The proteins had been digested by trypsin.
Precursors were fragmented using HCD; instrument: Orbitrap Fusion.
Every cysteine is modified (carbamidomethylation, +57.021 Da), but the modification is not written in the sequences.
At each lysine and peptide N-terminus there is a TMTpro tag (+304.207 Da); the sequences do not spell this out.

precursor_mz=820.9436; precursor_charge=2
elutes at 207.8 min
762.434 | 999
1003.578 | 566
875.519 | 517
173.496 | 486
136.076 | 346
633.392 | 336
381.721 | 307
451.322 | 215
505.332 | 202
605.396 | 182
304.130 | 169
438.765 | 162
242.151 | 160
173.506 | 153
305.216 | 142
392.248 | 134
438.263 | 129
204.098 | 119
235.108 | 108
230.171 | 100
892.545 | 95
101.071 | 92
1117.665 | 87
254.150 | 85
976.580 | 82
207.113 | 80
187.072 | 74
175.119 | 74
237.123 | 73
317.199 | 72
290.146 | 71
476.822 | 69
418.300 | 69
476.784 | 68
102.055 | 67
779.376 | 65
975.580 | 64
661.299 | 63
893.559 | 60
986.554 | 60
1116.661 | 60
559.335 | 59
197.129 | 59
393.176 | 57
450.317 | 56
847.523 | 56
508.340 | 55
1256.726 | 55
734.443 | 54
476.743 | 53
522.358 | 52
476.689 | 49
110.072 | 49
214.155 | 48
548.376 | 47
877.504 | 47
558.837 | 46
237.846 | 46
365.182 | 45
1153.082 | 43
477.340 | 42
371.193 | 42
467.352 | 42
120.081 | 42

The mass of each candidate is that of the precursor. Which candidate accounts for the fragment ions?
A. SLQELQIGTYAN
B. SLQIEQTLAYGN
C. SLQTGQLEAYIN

A, namely SLQELQIGTYAN. Ion types: b and y; matched: 8 for A, 5 for B and 4 for C.

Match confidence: 99%
What each peak is:
- b(4), 762.43
- b(6), 1003.58
- b(5), 875.52
- immonium Y, 136.08
- b(3), 633.39
- b(2), 505.33
- a(3), 605.40
- internal LQ, 242.15
- cleaved tag, 305.22
- b(1), 392.25
- y(2), 204.10
- internal YA, 235.11
- immonium Q, 101.07
- internal YA-28, 207.11
- y(2)-17, 187.07
- immonium E, 102.06
- a(6), 975.58
- b(6)-17, 986.55
- b(7), 1116.66
- internal GTYA, 393.18
- a(5), 847.52
- b(9)-18, 1256.73
- a(4), 734.44
- internal LQ-28, 214.16
- a(2), 477.34
- internal LQE, 371.19